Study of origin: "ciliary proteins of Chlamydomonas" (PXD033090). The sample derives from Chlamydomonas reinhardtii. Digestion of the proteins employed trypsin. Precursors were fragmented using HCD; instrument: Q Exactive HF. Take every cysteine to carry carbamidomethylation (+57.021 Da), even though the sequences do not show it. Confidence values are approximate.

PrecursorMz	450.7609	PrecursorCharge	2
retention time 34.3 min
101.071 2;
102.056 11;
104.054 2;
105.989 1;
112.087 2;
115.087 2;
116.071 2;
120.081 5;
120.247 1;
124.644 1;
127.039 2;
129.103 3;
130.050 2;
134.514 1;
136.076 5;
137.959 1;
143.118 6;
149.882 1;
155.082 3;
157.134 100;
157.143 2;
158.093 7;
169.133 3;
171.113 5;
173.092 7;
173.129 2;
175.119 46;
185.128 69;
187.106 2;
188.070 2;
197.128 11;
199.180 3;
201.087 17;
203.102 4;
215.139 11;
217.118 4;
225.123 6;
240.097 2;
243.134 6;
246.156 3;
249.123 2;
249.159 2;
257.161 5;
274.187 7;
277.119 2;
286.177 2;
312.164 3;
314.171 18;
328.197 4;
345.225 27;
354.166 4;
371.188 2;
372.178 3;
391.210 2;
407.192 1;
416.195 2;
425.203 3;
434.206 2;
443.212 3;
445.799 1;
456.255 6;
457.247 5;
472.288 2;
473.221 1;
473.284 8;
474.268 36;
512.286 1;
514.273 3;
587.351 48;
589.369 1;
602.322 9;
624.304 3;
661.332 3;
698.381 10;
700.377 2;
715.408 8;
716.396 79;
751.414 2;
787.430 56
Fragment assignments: 175.119 = y1 +R | 274.187 = y2 +V | 345.225 = y3 +A | 474.268 = y4 +E | 587.351 = y5 +L | 716.396 = y6 +E | 787.430 = y7 +A | 185.128 = b2 +LA | 314.171 = b3 +E | 158.093 = y1-NH3 | 257.161 = y2-NH3 | 328.197 = y3-NH3 | 456.255 = y4-H2O | 698.381 = y6-H2O | 157.134 = a2 | 286.177 = a3 | 143.118 = AV-CO internal | 171.113 = AV internal | 173.092 = AE-CO internal | 201.087 = AE internal | 215.139 = EL-CO internal | 225.123 = EL-H2O internal | 243.134 = EL internal | 354.166 = ELE-H2O internal | 372.178 = ELE internal | 443.212 = AELE internal | 102.056 = imm E | 112.087 = imm R-NH3
Likeliest peptide: LAELEAVR (0.99)
PTMs: none
Monoisotopic mass: 899.5076 Da
Intensity explained: 81%
Bonds covered: 7 of 7
Source protein: Meiosis-specific nuclear structural protein 1 (CHLRE_17g737100v5, A0A2K3CRG7)
Stretches of unproven order: none